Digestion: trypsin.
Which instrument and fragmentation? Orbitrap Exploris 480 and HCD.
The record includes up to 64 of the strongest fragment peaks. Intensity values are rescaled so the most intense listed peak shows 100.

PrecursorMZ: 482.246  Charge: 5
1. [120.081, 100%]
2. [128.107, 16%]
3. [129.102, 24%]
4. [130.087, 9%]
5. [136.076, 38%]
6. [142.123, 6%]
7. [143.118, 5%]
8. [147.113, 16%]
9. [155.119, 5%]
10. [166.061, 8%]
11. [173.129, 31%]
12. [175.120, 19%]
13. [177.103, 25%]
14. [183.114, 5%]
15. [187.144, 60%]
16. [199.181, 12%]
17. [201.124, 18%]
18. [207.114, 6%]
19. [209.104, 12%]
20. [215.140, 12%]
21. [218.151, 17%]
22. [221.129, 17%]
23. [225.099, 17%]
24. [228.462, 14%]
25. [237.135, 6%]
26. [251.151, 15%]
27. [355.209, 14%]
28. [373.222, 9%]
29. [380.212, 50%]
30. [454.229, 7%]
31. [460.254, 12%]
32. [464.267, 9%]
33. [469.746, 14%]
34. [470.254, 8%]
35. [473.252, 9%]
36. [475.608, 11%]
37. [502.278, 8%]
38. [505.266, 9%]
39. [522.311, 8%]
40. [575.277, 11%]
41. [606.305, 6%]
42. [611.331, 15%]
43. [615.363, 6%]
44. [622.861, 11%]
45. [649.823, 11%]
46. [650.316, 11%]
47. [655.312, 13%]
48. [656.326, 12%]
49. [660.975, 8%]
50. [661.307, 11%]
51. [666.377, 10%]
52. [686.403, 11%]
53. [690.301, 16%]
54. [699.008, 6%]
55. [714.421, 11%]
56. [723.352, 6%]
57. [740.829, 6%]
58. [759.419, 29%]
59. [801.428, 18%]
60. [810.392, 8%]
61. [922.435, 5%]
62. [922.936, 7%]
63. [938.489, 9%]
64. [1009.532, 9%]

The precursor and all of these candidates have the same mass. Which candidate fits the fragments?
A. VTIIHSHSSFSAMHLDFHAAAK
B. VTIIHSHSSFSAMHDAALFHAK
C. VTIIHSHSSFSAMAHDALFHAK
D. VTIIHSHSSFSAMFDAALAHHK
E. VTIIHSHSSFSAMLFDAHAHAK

Selected: C, VTIIHSHSSFSAMAHDALFHAK. b and y ions that find a matching peak: 11 for A, 15 for B, 18 for C, 10 for D and 13 for E.

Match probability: 99%
Labelled peaks: 120.081 (imm(F)); 129.102 (y1-H2O); 130.087 (y1-NH3); 147.113 (y1); 173.129 (a2); 183.114 (b2-H2O); 201.124 (b2); 218.151 (y2); 355.209 (y3); 469.746 (y8++); 502.278 (y4); 505.266 (y9++); 606.305 (y11++); 615.363 (y5); 649.823 (y12++); 660.975 (y18+++); 661.307 (y18+++ 13C); 686.403 (y6); 723.352 (y13++); 801.428 (y7); 810.392 (y15++); 922.435 (y17++); 922.936 (y17++ 13C); 938.489 (y8); 1009.532 (y9)
Likely also present: VHVQFFDDSPTR [z=3] - 175.120 (y1); 237.135 (b2); 373.222 (y3); 460.254 (y4); 575.277 (y5); 611.331 (b5)